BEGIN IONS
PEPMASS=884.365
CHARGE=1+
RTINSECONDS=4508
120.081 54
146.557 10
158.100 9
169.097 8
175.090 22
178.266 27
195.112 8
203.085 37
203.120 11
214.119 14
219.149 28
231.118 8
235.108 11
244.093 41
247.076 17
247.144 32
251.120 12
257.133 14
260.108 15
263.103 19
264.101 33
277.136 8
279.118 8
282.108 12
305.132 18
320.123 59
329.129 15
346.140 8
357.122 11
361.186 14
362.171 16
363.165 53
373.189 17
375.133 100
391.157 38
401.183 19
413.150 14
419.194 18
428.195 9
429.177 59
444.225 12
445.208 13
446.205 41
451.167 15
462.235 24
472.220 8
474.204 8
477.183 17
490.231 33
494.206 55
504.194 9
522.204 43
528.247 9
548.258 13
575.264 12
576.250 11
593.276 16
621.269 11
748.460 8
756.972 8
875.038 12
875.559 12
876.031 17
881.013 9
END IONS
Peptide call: MAGDFVNM, probability 98%
PTMs: none
Formula: C37H57N9O12S2
Calculated monoisotopic mass: 883.3568 Da
Explained intensity: 45%
Bond coverage: 5 of 7
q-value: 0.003
From protein: 60 kDa heat shock protein, mitochondrial (HSPD1, P10809)
Protein positions: 506-513
Neutral mass: 883.358 Da
Residues the ladder does not order: M1-A2, N7-M8
Identified fragments:
264.101	y2
363.165	y3
203.085	b2
260.108	b3
375.133	b4
522.204	b5
621.269	b6
357.122	b4-H2O
504.194	b5-H2O
175.090	a2
494.206	a5
593.276	a6
244.093	internal-AGD
320.123	internal-GDF
361.186	internal-FVN
362.171	internal-DFV
419.194	internal-GDFV
120.081	imm. F

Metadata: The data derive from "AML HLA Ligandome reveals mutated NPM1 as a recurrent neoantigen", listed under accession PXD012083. Sample from Homo sapiens. Conditions of this sample: clinical group: acute myeloid leukemia; extract: HLA-bound peptides (immunoprecipitation). Which protease was used? None; the peptides were measured undigested. Fragmentation by HCD.